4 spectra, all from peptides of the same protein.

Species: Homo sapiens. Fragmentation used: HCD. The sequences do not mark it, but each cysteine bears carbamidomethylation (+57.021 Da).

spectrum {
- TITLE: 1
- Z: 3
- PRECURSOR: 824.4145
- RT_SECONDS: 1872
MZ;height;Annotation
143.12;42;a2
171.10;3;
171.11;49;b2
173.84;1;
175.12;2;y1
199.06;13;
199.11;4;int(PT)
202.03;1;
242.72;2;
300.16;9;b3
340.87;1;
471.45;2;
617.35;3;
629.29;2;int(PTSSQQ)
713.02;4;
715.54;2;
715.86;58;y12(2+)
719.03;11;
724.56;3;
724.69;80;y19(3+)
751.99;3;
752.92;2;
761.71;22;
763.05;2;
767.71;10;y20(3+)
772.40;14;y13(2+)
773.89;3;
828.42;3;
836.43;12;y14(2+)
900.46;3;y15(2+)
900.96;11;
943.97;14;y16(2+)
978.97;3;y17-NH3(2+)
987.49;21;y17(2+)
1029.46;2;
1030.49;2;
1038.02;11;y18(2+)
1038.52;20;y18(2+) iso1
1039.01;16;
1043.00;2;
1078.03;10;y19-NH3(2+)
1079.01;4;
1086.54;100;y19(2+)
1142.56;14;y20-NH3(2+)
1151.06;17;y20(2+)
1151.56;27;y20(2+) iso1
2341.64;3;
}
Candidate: AVEPTSSQQIPNRETSEANKER (confidence 99%)

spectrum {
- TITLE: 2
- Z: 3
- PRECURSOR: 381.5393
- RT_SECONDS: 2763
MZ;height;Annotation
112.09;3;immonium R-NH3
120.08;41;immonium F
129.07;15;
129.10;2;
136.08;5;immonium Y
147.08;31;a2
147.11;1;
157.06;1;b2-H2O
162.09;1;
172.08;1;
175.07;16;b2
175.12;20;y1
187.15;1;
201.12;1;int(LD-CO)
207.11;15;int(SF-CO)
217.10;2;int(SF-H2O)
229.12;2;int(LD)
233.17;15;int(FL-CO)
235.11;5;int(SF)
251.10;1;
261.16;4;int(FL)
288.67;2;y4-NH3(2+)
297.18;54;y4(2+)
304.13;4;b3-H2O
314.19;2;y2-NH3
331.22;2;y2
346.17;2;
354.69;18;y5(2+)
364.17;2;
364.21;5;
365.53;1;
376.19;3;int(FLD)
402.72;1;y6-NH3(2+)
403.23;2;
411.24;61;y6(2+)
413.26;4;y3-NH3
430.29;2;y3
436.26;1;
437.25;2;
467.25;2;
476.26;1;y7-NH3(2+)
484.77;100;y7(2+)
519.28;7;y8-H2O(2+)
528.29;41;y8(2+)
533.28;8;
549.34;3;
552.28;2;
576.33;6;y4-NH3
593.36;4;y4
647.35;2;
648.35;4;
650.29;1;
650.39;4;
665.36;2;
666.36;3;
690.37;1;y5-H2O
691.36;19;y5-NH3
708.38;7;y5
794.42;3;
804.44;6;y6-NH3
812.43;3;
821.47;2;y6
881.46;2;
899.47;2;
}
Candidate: SSFLDYVRR (confidence 99%)

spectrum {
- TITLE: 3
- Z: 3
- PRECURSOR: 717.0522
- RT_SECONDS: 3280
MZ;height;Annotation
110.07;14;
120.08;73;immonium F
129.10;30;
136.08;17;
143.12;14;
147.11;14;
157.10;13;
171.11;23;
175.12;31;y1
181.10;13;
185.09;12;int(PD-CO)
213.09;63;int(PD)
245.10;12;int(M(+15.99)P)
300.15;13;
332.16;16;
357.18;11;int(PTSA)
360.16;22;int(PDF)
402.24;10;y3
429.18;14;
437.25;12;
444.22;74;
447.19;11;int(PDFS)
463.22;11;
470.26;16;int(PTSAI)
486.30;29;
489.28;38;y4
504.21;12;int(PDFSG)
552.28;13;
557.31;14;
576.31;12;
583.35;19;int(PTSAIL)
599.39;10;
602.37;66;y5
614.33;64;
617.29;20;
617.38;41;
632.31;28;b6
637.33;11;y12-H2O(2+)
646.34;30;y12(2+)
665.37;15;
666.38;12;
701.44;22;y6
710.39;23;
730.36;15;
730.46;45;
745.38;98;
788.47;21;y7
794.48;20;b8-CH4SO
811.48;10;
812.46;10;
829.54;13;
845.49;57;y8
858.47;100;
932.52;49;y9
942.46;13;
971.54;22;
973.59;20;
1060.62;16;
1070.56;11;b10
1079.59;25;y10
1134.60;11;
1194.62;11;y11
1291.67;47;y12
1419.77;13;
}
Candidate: KM(+15.99)PTSAILPDFSGSVISNIR (confidence 99%)

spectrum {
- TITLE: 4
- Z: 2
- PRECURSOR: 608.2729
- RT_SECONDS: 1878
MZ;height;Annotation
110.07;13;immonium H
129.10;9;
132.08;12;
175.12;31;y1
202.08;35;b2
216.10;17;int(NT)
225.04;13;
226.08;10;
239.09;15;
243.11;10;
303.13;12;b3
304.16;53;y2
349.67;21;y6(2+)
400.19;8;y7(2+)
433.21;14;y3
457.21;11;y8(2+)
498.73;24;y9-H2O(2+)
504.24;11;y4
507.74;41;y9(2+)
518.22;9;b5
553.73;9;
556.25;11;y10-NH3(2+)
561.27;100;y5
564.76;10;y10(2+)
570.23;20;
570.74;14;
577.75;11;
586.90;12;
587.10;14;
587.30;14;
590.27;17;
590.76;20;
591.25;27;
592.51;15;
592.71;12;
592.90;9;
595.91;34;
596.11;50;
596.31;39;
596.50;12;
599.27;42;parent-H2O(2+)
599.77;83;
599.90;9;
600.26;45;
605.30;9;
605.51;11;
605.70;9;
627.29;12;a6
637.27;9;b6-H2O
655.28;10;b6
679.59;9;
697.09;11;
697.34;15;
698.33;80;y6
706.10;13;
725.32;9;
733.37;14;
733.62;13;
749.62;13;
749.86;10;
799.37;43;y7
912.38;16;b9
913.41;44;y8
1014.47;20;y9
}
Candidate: SNTNTHGAEER (confidence 99%)

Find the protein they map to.
Probable methyltransferase-like protein 25 (METTL25, Q8N6Q8).

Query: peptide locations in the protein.
SNTNTHGAEER (206-216), KMPTSAILPDFSGSVISNIR (271-290), AVEPTSSQQIPNRETSEANKER (322-343), SSFLDYVRR (505-513).

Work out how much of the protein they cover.
Residue count: 62 covered of 603 total (10%).